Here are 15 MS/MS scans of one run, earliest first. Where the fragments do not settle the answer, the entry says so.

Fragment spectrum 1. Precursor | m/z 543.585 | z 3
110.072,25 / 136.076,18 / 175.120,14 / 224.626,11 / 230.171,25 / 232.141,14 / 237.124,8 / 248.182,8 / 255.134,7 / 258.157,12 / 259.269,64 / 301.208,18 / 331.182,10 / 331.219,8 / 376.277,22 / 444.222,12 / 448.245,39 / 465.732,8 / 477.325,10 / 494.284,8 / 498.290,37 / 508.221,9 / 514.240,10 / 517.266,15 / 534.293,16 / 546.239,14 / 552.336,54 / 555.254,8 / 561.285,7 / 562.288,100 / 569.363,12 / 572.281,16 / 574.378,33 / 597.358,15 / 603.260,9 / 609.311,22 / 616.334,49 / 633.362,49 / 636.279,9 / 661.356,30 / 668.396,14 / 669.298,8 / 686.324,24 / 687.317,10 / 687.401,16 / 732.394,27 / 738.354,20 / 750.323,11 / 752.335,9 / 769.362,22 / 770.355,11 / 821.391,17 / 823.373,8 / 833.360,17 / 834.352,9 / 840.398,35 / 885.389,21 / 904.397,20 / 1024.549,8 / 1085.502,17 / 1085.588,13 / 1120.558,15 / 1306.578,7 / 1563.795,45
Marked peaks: 175.12 y1+; 232.14 y2+; 301.21 b1+; 448.25 b2+; 562.29 b3+; 661.36 b4+; 732.39 b5+; 603.26 y5-NH3+; 498.29 b3-CH4SO+; 597.36 b4-CH4SO+; 668.40 b5-CH4SO+; 534.29 a3+; 633.36 a4+; 230.17 intact tag
Rank 1: [TMT6plex]-AM[Oxidation]NVAM[Dioxidation]NQMEGR
Estimated confidence: fairly high
Could also be: n/a
Cleavages seen: 7 of 11
From protein: tRNA modification GTPase MnmE (mnmE, P25811)

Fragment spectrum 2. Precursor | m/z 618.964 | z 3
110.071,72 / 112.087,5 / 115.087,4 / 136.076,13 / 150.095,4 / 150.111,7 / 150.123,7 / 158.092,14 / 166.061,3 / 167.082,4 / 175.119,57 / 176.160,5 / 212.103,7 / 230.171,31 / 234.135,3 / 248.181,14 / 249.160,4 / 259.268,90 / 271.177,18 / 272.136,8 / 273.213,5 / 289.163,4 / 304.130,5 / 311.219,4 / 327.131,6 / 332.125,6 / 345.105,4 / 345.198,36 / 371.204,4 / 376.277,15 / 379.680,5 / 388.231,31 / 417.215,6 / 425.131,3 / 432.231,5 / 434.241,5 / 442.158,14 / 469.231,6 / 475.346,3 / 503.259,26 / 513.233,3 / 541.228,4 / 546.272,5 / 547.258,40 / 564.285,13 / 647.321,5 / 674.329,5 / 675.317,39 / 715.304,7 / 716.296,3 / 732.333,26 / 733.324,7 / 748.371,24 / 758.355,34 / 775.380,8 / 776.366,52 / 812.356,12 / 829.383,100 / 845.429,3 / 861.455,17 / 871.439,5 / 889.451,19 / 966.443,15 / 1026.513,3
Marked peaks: 175.12 y1+; 289.16 y2+; 388.23 y3+; 503.26 y4+; 732.33 y6+; 829.38 y7+; 966.44 y8+; 345.20 b1+; 432.23 b2+; 547.26 b3+; 675.32 b4+; 776.37 b5+; 889.45 b6+; 1026.51 b7+; 158.09 y1-NH3+; 272.14 y2-NH3+; 371.20 y3-NH3+; 715.30 y6-NH3+; 812.36 y7-NH3+; 758.36 b5-H2O+; 871.44 b6-H2O+; 647.32 a4+; 748.37 a5+; 861.46 a6+; 212.10 int. PN; 327.13 int. PND; 345.11 int. NDD; 442.16 int. PNDD; 541.23 int. PNDDV; 110.07 Imm-H; 112.09 Imm-R-NH3; 230.17 intact tag
Rank 1: [TMT6plex]-N[Deamidated]SDQTIHPNDDVNR
Estimated confidence: high
Could also be: n/a
Cleavages seen: 12 of 13
From protein: Fumarate hydratase class II (fumC, P07343)

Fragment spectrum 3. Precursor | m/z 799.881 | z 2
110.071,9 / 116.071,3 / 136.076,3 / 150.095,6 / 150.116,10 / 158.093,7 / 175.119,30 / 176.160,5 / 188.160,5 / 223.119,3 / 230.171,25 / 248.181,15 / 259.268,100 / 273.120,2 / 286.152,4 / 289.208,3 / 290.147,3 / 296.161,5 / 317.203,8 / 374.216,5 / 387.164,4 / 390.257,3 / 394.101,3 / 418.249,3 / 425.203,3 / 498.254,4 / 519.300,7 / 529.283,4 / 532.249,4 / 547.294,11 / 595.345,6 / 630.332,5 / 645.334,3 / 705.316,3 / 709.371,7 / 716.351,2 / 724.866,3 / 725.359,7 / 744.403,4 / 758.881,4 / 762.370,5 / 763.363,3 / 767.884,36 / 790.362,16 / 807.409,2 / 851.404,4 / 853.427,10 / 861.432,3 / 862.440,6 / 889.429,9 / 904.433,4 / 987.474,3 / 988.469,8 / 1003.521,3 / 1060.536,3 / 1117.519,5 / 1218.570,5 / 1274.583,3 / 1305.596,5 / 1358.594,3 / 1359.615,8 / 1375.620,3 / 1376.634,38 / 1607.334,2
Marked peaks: 175.12 y1+; 290.15 y2+; 532.25 y5+; 645.33 y6+; 744.40 y7+; 904.43 y8+; 317.20 b1+; 418.25 b2+; 547.29 b3+; 158.09 y1-NH3+; 273.12 y2-NH3+; 387.16 y3-NH3+; 987.47 y9-CH4SO+; 529.28 b3-H2O+; 630.33 b4-CH4SO+; 790.36 b5-CH4SO+; 889.43 b6-CH4SO+; 289.21 a1+; 390.26 a2+; 519.30 a3+; 230.17 intact tag
Rank 1: [TMT6plex]-STEM[Oxidation]C[Carbamidomethyl]VIGANDR with an M+1 precursor
Estimated confidence: high
Could also be: n/a
Cleavages seen: 9 of 11
From protein: Nucleoside triphosphate/diphosphate phosphatase (ygaC, Q796Z1)

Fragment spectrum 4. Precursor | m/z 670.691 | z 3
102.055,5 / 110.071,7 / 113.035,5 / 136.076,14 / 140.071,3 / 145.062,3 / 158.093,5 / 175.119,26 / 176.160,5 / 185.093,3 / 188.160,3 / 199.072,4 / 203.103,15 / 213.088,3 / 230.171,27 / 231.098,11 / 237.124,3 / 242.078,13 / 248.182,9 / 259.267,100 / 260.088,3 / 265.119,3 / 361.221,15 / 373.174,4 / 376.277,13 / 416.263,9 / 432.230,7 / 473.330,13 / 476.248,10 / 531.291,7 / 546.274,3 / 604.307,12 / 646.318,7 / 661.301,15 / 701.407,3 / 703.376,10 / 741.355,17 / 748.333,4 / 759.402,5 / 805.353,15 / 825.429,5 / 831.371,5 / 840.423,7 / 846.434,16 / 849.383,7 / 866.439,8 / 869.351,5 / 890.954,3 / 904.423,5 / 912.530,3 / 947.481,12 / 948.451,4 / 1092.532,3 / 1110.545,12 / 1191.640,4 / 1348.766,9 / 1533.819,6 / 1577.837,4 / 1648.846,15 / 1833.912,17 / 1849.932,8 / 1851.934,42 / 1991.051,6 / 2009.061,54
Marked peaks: 175.12 y1+; 361.22 y3+; 476.25 y4+; 1348.77 y10+; 1577.84 y12+; 432.23 b2+; 546.27 b3+; 661.30 b4+; 748.33 b5+; 849.38 b6+; 948.45 b7+; 1533.82 b10+; 1648.85 b11+; 158.09 y1-NH3+; 831.37 b6-H2O+; 2009.06 precursor+; 230.17 intact tag
Rank 1: [TMT6plex]-SDNDSTVIK[TMT6plex]DDVSR with an M+1 precursor
Estimated confidence: high
Could also be: n/a
Cleavages seen: 9 of 13
From protein: Sensor histidine kinase WalK (walK, Q45614)

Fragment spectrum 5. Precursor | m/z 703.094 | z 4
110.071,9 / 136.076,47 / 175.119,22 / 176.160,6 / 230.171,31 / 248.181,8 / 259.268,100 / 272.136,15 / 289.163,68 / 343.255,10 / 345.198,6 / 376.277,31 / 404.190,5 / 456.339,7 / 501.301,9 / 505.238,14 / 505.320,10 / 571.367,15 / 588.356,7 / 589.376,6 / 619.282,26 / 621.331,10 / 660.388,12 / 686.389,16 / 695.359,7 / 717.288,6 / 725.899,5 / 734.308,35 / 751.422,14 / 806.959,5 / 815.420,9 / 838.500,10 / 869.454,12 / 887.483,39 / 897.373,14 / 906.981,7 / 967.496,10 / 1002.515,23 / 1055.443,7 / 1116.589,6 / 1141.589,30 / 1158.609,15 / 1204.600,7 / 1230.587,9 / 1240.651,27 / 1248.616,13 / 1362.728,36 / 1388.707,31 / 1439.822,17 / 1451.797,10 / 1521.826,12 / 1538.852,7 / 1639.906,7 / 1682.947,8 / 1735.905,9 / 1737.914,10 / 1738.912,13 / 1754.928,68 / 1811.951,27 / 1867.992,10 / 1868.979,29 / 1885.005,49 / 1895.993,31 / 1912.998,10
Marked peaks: 175.12 y1+; 289.16 y2+; 404.19 y3+; 505.24 y4+; 619.28 y5+; 734.31 y6+; 897.37 y7+; 1055.44 y9+; 345.20 b1+; 501.30 b2+; 887.48 b6+; 1002.52 b7+; 1158.61 b8+; 1538.85 b12+; 1639.91 b13+; 1754.93 b14+; 1811.95 b15+; 1913.00 b16+; 272.14 y2-NH3+; 717.29 y6-NH3+; 1141.59 b8-NH3+; 1240.65 b9-NH3+; 725.90 b11-NH3++; 1521.83 b12-NH3+; 1737.91 b14-NH3+; 1885.01 a16+; 136.08 Imm-Y; 230.17 intact tag; 1738.91 b14-NH3+ isotope
Rank 1: [TMT6plex]-DRVTADDRVPLATDGTYN[Deamidated]NTN[Deamidated]NR
Estimated confidence: fairly high
Could also be: [TMT6plex]-DRVTADDRVPLATDGTYNN[Deamidated]TN[Deamidated]NR (very low)
The peaks do not settle the modification site.
Cleavages seen: 16 of 22
From protein: Sporulation cortex protein CoxA (coxA, P94446)

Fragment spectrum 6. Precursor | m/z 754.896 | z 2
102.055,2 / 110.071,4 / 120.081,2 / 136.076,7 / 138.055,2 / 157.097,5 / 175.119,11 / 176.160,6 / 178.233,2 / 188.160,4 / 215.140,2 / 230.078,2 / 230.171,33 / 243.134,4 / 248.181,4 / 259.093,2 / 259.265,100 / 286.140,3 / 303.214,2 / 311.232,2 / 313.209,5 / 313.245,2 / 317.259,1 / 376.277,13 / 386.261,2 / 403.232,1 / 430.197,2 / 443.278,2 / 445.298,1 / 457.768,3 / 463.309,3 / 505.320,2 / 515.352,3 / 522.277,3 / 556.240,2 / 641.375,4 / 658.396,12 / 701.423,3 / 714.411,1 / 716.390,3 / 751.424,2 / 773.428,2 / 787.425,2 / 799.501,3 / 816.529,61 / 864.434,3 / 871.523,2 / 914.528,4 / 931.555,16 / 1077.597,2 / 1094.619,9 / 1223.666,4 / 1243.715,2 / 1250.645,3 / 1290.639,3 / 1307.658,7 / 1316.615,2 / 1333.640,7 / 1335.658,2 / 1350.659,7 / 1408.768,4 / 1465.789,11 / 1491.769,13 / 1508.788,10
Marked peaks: 175.12 y1+; 403.23 y2+; 522.28 b2+; 864.43 b6+; 1508.79 precursor+; 102.06 Imm-E; 136.08 Imm-Y; 230.17 intact tag
Rank 1: [TMT6plex]-YEVGEGIEK[Succinyl]R
Estimated confidence: very low
Could also be: n/a

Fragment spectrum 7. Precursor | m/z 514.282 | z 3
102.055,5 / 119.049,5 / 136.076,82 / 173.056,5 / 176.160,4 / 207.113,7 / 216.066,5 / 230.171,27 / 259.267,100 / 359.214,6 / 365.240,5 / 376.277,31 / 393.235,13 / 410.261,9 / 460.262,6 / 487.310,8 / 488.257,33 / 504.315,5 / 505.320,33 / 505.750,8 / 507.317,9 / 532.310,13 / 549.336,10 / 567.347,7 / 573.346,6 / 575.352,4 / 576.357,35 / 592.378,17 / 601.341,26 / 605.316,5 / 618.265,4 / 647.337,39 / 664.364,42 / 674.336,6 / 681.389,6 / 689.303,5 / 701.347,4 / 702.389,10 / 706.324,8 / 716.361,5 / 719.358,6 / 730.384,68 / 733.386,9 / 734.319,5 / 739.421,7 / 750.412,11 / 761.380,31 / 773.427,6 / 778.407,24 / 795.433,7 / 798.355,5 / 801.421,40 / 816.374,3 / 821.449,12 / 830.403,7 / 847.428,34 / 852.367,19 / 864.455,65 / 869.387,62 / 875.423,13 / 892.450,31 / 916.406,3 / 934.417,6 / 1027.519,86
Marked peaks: 376.28 y1+; 505.32 y2+; 576.36 y3+; 739.42 y4+; 359.21 b1+; 488.26 b2+; 601.34 b3+; 730.38 b4+; 801.42 b5+; 487.31 y2-H2O+; 460.26 a2+; 573.35 a3+; 702.39 a4+; 773.43 a5+; 102.06 Imm-E; 136.08 Imm-Y; 230.17 intact tag
Rank 1: [TMT6plex]-EEIEAYAEK[TMT6plex] with an M+1 precursor
Estimated confidence: high
Could also be: n/a
Cleavages seen: 8 of 8
From protein: Tyrosine--tRNA ligase 1 (tyrS1, P22326)

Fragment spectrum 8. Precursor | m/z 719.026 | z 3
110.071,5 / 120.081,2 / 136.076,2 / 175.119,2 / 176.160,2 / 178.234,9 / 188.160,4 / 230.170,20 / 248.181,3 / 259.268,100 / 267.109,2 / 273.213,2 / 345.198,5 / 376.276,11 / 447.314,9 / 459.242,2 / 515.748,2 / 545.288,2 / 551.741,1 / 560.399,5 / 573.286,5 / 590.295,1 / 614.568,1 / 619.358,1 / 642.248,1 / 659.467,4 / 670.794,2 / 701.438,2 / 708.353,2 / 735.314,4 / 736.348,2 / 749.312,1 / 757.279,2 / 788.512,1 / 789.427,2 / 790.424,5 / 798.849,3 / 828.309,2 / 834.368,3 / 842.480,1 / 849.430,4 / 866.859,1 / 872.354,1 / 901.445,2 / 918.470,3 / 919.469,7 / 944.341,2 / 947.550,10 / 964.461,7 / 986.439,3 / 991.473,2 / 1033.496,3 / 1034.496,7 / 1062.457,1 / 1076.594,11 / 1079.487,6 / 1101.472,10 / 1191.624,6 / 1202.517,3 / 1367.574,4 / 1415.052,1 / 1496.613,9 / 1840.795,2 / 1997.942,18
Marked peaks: 376.28 y1+; 447.31 y2+; 560.40 y3+; 659.47 y4+; 788.51 y5+; 1076.59 y7+; 1191.62 y8+; 345.20 b1+; 459.24 b2+; 573.29 b3+; 736.35 b4+; 849.43 b5+; 964.46 b6+; 1079.49 b7+; 1367.57 b9+; 1496.61 b10+; 1062.46 b7-NH3+; 545.29 a3+; 708.35 a4+; 110.07 Imm-H; 136.08 Imm-Y; 230.17 intact tag
Rank 1: [TMT6plex]-DNNYLDDEHEVIAK[TMT6plex], carrying a sodium ion in place of a proton (+21.982 Da) at an undetermined site
Estimated confidence: fairly high
Could also be: n/a
From protein: Spore coat protein E (cotE, P14016)

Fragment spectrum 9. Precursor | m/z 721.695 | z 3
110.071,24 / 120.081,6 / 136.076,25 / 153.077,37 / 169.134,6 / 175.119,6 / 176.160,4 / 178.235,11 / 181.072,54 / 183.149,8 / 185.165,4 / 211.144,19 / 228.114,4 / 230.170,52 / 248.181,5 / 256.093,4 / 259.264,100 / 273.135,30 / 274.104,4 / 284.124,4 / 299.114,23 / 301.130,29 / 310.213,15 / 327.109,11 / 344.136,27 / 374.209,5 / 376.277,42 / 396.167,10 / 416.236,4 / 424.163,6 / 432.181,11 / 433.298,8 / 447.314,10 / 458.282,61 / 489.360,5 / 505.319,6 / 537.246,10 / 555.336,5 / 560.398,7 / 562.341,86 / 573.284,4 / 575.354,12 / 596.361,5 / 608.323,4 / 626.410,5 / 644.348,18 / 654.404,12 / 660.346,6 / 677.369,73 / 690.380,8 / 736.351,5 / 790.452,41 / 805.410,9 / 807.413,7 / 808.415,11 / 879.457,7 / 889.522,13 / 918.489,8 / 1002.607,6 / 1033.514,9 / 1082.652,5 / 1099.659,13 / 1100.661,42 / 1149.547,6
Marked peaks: 175.12 y1+; 575.35 y5+; 690.38 y6+; 805.41 y7+; 918.49 y8+; 1033.51 y9+; 458.28 b1+; 555.34 b2+; 654.40 b3+; 626.41 a3+; 230.17 intact tag
Rank 1: [TMT6plex]-K[Succinyl]PVQSM[Oxidation]NDIDDSIISR
Estimated confidence: low
Could also be: n/a

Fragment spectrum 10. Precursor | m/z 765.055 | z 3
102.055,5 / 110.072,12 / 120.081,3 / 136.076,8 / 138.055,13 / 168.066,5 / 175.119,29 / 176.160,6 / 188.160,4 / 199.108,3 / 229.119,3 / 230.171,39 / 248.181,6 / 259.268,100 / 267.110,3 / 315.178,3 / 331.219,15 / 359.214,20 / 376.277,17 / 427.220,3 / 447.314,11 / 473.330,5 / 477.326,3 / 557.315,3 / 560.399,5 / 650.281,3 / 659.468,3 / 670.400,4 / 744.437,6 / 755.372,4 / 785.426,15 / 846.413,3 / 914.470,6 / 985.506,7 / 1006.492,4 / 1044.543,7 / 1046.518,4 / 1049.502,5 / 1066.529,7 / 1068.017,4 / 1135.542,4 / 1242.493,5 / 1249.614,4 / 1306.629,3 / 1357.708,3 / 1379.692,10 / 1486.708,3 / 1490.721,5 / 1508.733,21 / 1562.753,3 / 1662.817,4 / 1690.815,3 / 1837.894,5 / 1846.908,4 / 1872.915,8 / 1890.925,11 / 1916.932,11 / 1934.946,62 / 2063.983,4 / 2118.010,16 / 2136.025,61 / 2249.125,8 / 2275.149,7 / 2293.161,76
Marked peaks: 175.12 y1+; 1044.54 y9+; 1379.69 y12+; 1508.73 y13+; 1837.89 y16+; 1934.95 y17+; 359.21 b1+; 557.32 b3+; 670.40 b4+; 785.43 b5+; 914.47 b6+; 985.51 b7+; 1249.61 b9+; 1306.63 b10+; 1562.75 b12+; 1690.82 b13+; 1890.93 b15+; 1490.72 y13-H2O+; 1916.93 y17-H2O+; 1872.92 b15-H2O+; 331.22 a1+; 1662.82 a13+; 2293.16 precursor+; 427.22 int. PTLD; 102.06 Imm-E; 230.17 intact tag
Rank 1: [TMT6plex]-EPTLDEALEGQQQVTVER, carrying a sodium ion in place of a proton (+21.982 Da) at an undetermined site
Estimated confidence: fairly high
Could also be: n/a
From protein: DEAD-box ATP-dependent RNA helicase CshA (cshA, P96614)

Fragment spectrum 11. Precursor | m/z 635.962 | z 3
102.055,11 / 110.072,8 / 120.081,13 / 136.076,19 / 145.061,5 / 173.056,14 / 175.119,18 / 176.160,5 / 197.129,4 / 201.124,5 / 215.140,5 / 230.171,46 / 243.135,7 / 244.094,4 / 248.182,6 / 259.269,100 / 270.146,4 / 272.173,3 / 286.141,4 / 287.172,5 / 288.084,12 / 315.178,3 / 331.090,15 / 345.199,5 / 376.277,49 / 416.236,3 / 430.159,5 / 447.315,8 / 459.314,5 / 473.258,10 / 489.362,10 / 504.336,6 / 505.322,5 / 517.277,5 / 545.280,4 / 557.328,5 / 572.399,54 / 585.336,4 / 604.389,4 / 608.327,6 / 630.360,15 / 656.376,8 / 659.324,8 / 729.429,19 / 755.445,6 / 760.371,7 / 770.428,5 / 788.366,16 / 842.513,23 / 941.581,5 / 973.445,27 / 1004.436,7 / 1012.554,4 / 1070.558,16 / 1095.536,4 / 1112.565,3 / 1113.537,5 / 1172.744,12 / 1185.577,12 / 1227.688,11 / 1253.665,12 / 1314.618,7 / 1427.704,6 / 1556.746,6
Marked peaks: 175.12 y1+; 416.24 b2+; 545.28 b3+; 659.32 b4+; 788.37 b5+; 760.37 a5+; 102.06 Imm-E; 120.08 Imm-F; 136.08 Imm-Y; 230.17 intact tag
Rank 1: [TMT6plex]-ADENEIC[Carbamidomethyl]AYFTADR with an M+2 precursor
Estimated confidence: low
Could also be: n/a

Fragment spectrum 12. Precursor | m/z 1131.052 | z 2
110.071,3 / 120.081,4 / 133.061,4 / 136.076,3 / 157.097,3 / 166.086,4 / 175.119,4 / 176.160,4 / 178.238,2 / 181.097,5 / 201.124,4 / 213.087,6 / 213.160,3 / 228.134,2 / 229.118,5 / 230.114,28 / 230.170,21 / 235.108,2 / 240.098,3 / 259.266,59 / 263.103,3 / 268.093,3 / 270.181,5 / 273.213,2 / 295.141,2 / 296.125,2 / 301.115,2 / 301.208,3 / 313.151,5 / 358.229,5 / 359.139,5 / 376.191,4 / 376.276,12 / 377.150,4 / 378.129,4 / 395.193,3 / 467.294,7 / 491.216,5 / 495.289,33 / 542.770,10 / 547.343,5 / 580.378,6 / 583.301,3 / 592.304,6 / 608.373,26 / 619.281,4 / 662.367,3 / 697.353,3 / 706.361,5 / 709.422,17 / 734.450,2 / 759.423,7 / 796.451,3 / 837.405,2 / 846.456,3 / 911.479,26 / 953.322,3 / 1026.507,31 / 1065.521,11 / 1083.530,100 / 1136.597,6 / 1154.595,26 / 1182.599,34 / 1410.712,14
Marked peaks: 133.06 y1+; 230.11 y2+; 377.15 y3+; 301.21 b1+; 358.23 b2+; 495.29 b3+; 608.37 b4+; 709.42 b5+; 796.45 b6+; 911.48 b7+; 1026.51 b8+; 1083.53 b9+; 1182.60 b10+; 1410.71 b12+; 213.09 y2-NH3+; 313.15 y3-CH4SO+; 359.14 y3-H2O+; 1065.52 b9-H2O+; 273.21 a1+; 467.29 a3+; 580.38 a4+; 1154.60 a10+; 157.10 int. GV; 201.12 int. LD-CO; 213.16 int. VL; 229.12 int. LD; 235.11 int. DF-CO; 263.10 int. DF; 270.18 int. GVL; 378.13 int. DFD; 491.22 int. LDFD; 110.07 Imm-H; 120.08 Imm-F; 230.17 intact tag
Rank 1: [TMT6plex]-AGHITSDDGVLDFDIVM[Oxidation]PN
Estimated confidence: high
Could also be: n/a
Cleavages seen: 14 of 18
From protein: Organic hydroperoxide resistance protein OhrB (ohrB, P80242)
Peptide ends: one end was not made by the enzyme

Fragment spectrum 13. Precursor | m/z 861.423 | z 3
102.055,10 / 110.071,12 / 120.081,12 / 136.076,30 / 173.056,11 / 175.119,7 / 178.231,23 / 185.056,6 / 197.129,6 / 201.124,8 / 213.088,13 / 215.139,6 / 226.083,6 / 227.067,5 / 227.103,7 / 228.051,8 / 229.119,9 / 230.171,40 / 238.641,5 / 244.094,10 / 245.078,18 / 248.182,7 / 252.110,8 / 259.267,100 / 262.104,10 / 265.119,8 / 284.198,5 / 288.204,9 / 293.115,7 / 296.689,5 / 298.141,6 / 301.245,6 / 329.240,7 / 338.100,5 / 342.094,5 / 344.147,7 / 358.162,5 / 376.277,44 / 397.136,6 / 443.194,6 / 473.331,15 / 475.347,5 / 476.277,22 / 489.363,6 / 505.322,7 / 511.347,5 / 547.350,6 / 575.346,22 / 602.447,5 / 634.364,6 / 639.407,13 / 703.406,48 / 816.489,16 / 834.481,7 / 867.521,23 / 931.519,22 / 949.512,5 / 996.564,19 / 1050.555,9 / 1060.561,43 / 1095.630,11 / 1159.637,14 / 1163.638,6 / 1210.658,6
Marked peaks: 262.10 y2+; 329.24 b1+; 476.28 b2+; 575.35 b3+; 703.41 b4+; 816.49 b5+; 931.52 b6+; 1060.56 b7+; 1159.64 b8+; 244.09 y2-H2O+; 245.08 y2-NH3+; 511.35 b3-CH4SO+; 639.41 b4-CH4SO+; 867.52 b6-CH4SO+; 996.56 b7-CH4SO+; 1095.63 b8-CH4SO+; 1210.66 b9-CH4SO+; 301.25 a1+; 547.35 a3+; 284.20 int. LVA; 344.15 int. DEV; 358.16 int. LDE; 102.06 Imm-E; 136.08 Imm-Y; 230.17 intact tag
Rank 1: [TMT6plex]-VM[Oxidation]VQLDEVDQNDLVAIYENE with an M+1 precursor
Estimated confidence: fairly high
Could also be: n/a
Cleavages seen: 9 of 19
From protein: Bifunctional protein PyrR (pyrR, P39765)

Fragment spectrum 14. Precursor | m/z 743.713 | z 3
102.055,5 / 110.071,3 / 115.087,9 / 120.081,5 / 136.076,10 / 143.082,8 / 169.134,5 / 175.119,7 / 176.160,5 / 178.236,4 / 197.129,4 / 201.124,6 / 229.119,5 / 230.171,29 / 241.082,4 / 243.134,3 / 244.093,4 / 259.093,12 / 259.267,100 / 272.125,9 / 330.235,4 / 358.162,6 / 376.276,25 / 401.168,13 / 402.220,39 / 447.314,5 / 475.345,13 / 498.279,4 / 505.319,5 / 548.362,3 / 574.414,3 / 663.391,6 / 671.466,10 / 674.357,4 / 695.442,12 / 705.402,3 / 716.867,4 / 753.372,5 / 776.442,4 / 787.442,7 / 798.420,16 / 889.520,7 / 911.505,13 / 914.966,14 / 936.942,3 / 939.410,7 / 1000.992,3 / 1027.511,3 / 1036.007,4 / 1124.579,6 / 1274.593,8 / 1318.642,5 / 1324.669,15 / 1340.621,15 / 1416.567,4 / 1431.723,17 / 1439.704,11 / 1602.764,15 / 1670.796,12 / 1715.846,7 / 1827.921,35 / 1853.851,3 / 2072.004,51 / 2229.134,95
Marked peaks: 376.28 y1+; 505.32 y2+; 705.40 y4+; 776.44 y5+; 889.52 y6+; 1318.64 y9+; 1431.72 y10+; 1827.92 y14+; 402.22 b2+; 798.42 b6+; 911.51 b7+; 1340.62 b10+; 1853.85 b15+; 2229.13 precursor+; 272.13 int. AAE; 401.17 int. AAEE; 102.06 Imm-E; 136.08 Imm-Y; 230.17 intact tag
Rank 1: [TMT6plex]-GDPIADLYEDIAAEEK[TMT6plex], carrying a sodium ion in place of a proton (+21.982 Da) at an undetermined site
Estimated confidence: fairly high
Could also be: n/a
From protein: Protein CotJC (cotJC, Q45538)

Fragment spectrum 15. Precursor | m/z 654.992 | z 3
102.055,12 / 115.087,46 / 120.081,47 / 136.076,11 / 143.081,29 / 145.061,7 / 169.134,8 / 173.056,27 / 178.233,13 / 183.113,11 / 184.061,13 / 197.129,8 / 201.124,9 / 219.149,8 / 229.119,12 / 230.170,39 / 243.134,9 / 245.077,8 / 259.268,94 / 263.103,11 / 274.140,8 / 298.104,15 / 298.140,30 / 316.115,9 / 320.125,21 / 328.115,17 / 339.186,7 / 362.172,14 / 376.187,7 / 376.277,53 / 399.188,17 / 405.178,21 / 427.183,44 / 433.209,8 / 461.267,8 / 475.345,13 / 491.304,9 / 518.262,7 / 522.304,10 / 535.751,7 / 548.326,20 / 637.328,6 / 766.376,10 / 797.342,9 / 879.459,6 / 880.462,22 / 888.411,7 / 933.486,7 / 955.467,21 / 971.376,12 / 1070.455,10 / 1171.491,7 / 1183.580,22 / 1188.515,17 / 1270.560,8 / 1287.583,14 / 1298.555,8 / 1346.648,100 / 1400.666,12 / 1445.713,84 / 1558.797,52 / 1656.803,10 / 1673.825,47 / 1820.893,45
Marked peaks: no assignments
Rank 1: no reliable match

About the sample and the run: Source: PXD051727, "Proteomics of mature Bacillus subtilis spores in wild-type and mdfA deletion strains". Source organism: Bacillus subtilis PY79. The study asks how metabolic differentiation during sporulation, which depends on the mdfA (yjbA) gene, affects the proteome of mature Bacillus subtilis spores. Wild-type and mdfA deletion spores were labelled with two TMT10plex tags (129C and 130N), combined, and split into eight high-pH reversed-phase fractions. Sample details: strain: PY79; material: mature spores; extract: high pH reversed-phase peptide fraction; fraction: 1. The digest was prepared with trypsin. Measurements were performed with Orbitrap Fusion as the instrument.